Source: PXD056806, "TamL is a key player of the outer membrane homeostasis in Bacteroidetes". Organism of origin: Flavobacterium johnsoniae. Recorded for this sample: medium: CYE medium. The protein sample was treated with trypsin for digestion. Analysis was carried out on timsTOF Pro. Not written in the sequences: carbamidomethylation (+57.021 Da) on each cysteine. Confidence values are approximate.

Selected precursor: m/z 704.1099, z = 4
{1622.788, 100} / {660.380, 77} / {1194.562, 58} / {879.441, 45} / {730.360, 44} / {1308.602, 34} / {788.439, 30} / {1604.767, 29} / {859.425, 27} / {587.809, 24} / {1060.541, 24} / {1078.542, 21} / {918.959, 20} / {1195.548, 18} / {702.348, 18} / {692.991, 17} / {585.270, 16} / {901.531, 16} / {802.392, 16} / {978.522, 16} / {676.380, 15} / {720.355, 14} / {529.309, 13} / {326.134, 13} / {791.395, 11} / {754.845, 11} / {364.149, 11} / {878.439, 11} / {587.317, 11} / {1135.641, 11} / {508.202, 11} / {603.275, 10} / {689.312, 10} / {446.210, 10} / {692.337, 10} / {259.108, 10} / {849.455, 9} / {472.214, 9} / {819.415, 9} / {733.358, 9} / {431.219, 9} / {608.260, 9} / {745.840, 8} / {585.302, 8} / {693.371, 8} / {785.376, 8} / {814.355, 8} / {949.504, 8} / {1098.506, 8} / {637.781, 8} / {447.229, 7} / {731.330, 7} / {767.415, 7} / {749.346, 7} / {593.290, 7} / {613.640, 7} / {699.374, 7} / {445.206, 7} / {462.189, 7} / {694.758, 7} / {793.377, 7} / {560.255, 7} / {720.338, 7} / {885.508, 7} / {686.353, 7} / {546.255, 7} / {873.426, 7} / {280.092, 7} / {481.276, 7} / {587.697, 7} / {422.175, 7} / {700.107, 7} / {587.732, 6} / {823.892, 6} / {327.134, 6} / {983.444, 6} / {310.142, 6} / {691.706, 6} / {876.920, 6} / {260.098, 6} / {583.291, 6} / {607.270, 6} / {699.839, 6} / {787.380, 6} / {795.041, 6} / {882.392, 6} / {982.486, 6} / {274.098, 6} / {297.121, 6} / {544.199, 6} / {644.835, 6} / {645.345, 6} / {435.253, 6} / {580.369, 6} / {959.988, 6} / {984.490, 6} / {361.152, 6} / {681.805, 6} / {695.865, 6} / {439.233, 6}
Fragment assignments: 481.28 -> y8(2+), 587.32 -> y10(2+), 644.84 -> y11(2+), 730.36 -> y13(2+), 1622.79 -> y14, 918.96 -> y16(2+), 529.31 -> b5, 676.38 -> b6, 791.40 -> b7, 878.44 -> b8, 1078.54 -> b10, 1604.77 -> y14-H2O, 859.43 -> y15-H2O(2+), 959.99 -> y17-NH3(2+), 1060.54 -> b10-H2O, 587.81 -> b11-NH3(2+), 699.84 -> precursor-NH3(4+), 546.26 -> int(PDIYG)
Matches:
1. RLSTAFDSVTLYGNDPDLRPDIYGK | good
Bond coverage: 11 of 24; Protein match: Fused isobutyryl-CoA mutase (icmF, A0A1J7CIH4); Location: 631-655; Species: Flavobacterium johnsoniae; Observed mass: 2812.410 Da; Residues whose order the peaks leave open: R1-A5, G13-N14, P16-D17, L18-K25